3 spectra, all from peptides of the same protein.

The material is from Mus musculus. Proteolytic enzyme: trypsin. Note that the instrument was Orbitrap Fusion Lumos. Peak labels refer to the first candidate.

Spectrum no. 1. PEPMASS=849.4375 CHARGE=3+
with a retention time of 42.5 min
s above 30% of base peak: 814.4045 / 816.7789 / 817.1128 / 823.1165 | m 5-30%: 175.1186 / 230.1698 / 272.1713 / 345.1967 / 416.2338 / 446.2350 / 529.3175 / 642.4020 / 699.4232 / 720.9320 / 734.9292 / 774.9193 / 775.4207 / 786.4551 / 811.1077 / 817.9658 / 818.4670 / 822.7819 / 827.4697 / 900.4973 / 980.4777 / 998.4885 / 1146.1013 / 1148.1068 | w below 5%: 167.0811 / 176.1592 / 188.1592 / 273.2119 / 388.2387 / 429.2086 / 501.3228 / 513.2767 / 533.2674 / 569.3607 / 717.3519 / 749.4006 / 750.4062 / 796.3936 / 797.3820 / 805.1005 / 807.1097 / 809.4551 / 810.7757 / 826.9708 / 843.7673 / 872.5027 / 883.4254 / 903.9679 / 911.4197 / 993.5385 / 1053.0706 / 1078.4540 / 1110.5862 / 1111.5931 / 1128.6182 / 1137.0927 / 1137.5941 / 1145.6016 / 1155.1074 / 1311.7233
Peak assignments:
- y1, 175.1186
- y4, 446.2350
- y5, 533.2674
- y7, 717.3519
- y8, 814.4045
- y10, 1078.4540
- b1, 345.1967
- b2, 416.2338
- b3, 529.3175
- b4, 642.4020
- b5, 699.4232
- b6, 786.4551
- b7, 900.4973
- b9, 1111.5931
- b10^2, 734.9292
- y4-17, 429.2086
- y8-18, 796.3936
- y8-17, 797.3820
- y9-98, 883.4254
- y10-98, 980.4777
- y13-98^2, 774.9193
- y16-98^2, 903.9679
- b12-98^2, 817.9658
- a2, 388.2387
- a3, 501.3228
- a7, 872.5027
- precursor-98^3, 816.7789
- precursor-17^3, 843.7673
- PNK[TMT6plex] internal, 569.3607
- tag ion, 230.1698
- y13-98^2 M+1, 775.4207
- b12-98^2 M+1, 818.4670
Potential peptides:
  [TMT6plex]-DALLGSNPNK[TMT6plex]PS[Phospho]PPSSPSSR [high, 99%]

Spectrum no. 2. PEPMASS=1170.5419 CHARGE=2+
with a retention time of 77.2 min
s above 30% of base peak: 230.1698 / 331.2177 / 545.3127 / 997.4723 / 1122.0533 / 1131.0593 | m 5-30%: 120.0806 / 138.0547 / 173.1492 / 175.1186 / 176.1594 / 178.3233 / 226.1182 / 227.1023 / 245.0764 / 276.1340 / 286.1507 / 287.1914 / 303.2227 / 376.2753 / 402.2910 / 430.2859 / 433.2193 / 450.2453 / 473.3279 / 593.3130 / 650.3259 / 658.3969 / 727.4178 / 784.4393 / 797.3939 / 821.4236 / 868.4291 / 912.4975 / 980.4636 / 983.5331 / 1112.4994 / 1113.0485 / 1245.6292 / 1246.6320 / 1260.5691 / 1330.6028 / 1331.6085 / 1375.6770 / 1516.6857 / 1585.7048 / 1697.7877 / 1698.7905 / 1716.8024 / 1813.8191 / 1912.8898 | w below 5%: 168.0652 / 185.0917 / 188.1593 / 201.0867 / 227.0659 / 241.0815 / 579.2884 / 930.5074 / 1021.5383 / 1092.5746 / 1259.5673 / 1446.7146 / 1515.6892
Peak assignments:
- y1, 175.1186
- y3, 450.2453
- y4, 579.2884
- y5, 650.3259
- y6, 797.3939
- y7, 868.4291
- y8, 997.4723
- y9, 1112.4994
- y10, 1259.5673
- y11, 1330.6028
- y13, 1515.6892
- b1, 331.2177
- b2, 430.2859
- b3, 545.3127
- b4, 658.3969
- y2-17, 286.1507
- y3-17, 433.2193
- y15-98, 1697.7877
- b5-98, 727.4178
- b6-98, 784.4393
- b7-98, 912.4975
- b8-98, 983.5331
- b10-98, 1245.6292
- a1, 303.2227
- a2, 402.2910
- EA internal, 201.0867
- DE-18 internal, 227.0659
- DE internal, 245.0764
- FQ internal, 276.1340
- imm(F), 120.0806
- tag ion, 230.1698
- y11 M+1, 1331.6085
Potential peptides:
  [TMT6plex]-TVDLS[Phospho]GQAFDEAFAEFQR [high, 99%]

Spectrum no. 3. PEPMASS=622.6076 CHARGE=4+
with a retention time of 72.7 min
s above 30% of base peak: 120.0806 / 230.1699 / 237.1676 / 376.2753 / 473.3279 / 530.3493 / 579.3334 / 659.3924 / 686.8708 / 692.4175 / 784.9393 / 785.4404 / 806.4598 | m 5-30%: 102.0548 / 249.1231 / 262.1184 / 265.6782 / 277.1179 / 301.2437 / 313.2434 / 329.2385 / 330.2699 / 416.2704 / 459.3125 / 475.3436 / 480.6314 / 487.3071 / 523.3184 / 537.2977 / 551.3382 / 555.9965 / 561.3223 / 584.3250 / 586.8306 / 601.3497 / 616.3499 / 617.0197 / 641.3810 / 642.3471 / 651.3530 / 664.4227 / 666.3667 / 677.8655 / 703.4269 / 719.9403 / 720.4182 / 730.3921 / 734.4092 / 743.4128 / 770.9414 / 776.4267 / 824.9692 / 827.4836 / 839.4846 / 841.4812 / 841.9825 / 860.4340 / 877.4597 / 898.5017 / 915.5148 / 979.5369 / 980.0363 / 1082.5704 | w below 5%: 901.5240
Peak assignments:
- y1, 376.2753
- y2, 473.3279
- y2^2, 237.1676
- y3, 530.3493
- y3^2, 265.6782
- y4, 659.3924
- y5, 806.4598
- y8^2, 703.4269
- y10^2, 824.9692
- y11^2, 898.5017
- b1, 329.2385
- b2, 416.2704
- b3, 579.3334
- b4, 692.4175
- b5, 839.4846
- b7, 1082.5704
- b8^2, 720.4182
- b9^2, 784.9393
- b10^2, 841.4812
- b12^2, 979.5369
- y4-18, 641.3810
- b3-18, 561.3223
- b9-17^2, 776.4267
- a1, 301.2437
- a3, 551.3382
- a4, 664.4227
- FE-28 internal, 249.1231
- FN internal, 262.1184
- FE internal, 277.1179
- EK[TMT6plex]-28 internal, 459.3125
- EK[TMT6plex] internal, 487.3071
- NEK[TMT6plex] internal, 601.3497
- EK[TMT6plex]E internal, 616.3499
- NEK[TMT6plex]E internal, 730.3921
- imm(E), 102.0548
- imm(F), 120.0806
- tag ion, 230.1699
- b9^2 M+1, 785.4404
- b10^2 M+1, 841.9825
- b12^2 M+1, 980.0363
Potential peptides:
  [TMT6plex]-VSYIFNEK[TMT6plex]EIFEGPK[TMT6plex] [high, 99%]

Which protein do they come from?
Myomesin-1 (Myom1, Q62234).